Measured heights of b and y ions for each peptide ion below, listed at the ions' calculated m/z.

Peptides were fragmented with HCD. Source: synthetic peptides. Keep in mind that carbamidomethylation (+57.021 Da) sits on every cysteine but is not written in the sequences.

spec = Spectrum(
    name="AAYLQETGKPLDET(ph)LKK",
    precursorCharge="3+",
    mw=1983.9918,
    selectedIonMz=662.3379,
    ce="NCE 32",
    mz=np.array([143.081, 147.113, 275.208, 306.145, 388.292, 419.229, 512.260, 604.818, 644.333, 655.342, 698.348, 719.863, 783.892, 840.434, 921.966, 1023.512, 1309.676]),
    intensity=np.array([33, 33, 23, 100, 10, 11, 23, 8, 11, 31, 10, 24, 36, 69, 40, 67, 9]),
    assignment=["b2", "y1", "y2", "b3", "y3", "b4", "y8²⁺", "y10²⁺", "b12²⁺", "y11²⁺", "y5", "y12²⁺", "y13²⁺", "y14²⁺", "y15²⁺", "y8", "y11"]
)

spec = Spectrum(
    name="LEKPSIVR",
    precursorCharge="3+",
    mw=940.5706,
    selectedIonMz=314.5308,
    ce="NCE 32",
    mz=np.array([175.119, 274.187, 286.182, 350.229, 387.271, 474.303, 571.356]),
    intensity=np.array([19, 12, 11, 1, 8, 26, 100]),
    assignment=["y1", "y2", "y5²⁺", "y6²⁺", "y3", "y4", "y5"]
)

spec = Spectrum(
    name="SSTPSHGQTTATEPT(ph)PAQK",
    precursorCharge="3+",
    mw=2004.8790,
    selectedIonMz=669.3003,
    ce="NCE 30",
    mz=np.array([147.113, 175.071, 275.171, 361.168, 391.675, 442.199, 443.261, 492.723, 578.765, 597.263, 721.328, 773.849, 782.343, 850.371, 865.891, 883.390, 916.415, 951.418, 984.438, 1022.455, 1055.475, 1285.566]),
    intensity=np.array([12, 13, 7, 46, 2, 3, 55, 4, 4, 4, 100, 4, 6, 4, 17, 10, 4, 29, 7, 13, 11, 7]),
    assignment=["y1", "b2", "y2", "y6²⁺", "b8²⁺", "b9²⁺", "y4", "b10²⁺", "b12²⁺", "b6", "y6", "y14²⁺", "b8", "y7", "y16²⁺", "b9", "y17²⁺", "y8", "b10", "y9", "b11", "b13"]
)

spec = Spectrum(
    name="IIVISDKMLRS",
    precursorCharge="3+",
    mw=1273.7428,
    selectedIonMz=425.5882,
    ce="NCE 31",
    mz=np.array([106.050, 227.175, 262.151, 317.689, 326.244, 375.202, 375.235, 418.718, 475.260, 506.276, 524.795, 581.337, 585.357, 634.370, 749.397, 836.429, 949.514, 1048.582]),
    intensity=np.array([18, 23, 3, 4, 6, 3, 6, 48, 55, 23, 79, 32, 7, 26, 19, 100, 31, 3]),
    assignment=["y1", "b2", "y2", "y5²⁺", "b3", "y6²⁺", "y3", "y7²⁺", "y8²⁺", "y4", "y9²⁺", "y10²⁺", "b10²⁺", "y5", "y6", "y7", "y8", "y9"]
)

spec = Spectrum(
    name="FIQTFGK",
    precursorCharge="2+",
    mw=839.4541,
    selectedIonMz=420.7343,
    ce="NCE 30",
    mz=np.array([147.113, 204.134, 261.160, 351.203, 452.250, 580.309, 693.393]),
    intensity=np.array([49, 43, 36, 66, 49, 100, 59]),
    assignment=["y1", "y2", "b2", "y3", "y4", "y5", "y6"]
)

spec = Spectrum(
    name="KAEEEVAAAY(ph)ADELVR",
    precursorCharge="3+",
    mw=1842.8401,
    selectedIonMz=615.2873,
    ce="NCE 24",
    mz=np.array([175.119, 200.139, 274.187, 329.182, 343.671, 351.693, 379.190, 387.271, 414.709, 450.227, 458.225, 473.208, 508.726, 516.314, 544.245, 571.742, 579.763, 587.267, 607.260, 631.341, 664.774, 686.336, 702.378, 729.295, 757.373, 785.837, 828.410, 835.371, 899.447, 945.408, 1016.445, 1087.482, 1142.477, 1158.519, 1213.514, 1457.583]),
    intensity=np.array([27, 2, 16, 4, 1, 3, 15, 14, 15, 5, 1, 3, 100, 17, 77, 19, 16, 11, 2, 48, 5, 35, 52, 8, 72, 4, 80, 2, 41, 56, 32, 14, 8, 4, 1, 3]),
    assignment=["y1", "b2", "y2", "b3", "b6²⁺", "y6²⁺", "b7²⁺", "y3", "b8²⁺", "b9²⁺", "b4", "y7²⁺", "y8²⁺", "y4", "y9²⁺", "b10²⁺", "y10²⁺", "b5", "b11²⁺", "y5", "b12²⁺", "b6", "y6", "b13²⁺", "b7", "b14²⁺", "b8", "b15²⁺", "b9", "y7", "y8", "y9", "b10", "y10", "b11", "b13"]
)

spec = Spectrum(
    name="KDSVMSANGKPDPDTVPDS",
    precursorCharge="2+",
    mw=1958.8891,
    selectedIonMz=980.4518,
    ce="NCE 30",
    mz=np.array([221.077, 244.129, 318.130, 331.161, 417.198, 430.230, 561.270, 648.302, 719.339, 721.833, 730.325, 772.357, 821.891, 833.382, 890.404, 927.931, 942.405, 1018.499, 1230.578, 1399.634]),
    intensity=np.array([3, 14, 100, 6, 7, 8, 10, 6, 10, 7, 12, 14, 36, 9, 6, 14, 8, 24, 22, 4]),
    assignment=["y2", "b2", "y3", "b3", "y4", "b4", "b5", "b6", "b7", "b14²⁺", "y7", "b15²⁺", "b16²⁺", "b8", "b9", "b18²⁺", "y9", "b10", "b12", "y14"]
)

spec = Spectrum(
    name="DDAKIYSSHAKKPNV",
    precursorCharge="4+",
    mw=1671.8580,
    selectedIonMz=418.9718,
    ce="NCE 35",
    mz=np.array([118.086, 231.061, 232.129, 302.098, 328.708, 329.182, 377.537, 397.238, 415.231, 430.193, 440.754, 457.277, 457.930, 481.253, 481.609, 484.270, 519.951, 543.277, 565.801, 585.372, 622.343, 656.409, 686.391, 793.468, 880.500, 967.532]),
    intensity=np.array([21, 20, 8, 3, 4, 44, 3, 41, 2, 4, 30, 15, 12, 5, 17, 100, 9, 17, 81, 14, 61, 25, 5, 5, 2, 4]),
    assignment=["y1", "b2", "y2", "b3", "y6²⁺", "y3", "y10³⁺", "y7²⁺", "y11³⁺", "b4", "y8²⁺", "y4", "y12³⁺", "b13³⁺", "y13³⁺", "y9²⁺", "y14³⁺", "b5", "y10²⁺", "y5", "y11²⁺", "y6", "y12²⁺", "y7", "y8", "y9"]
)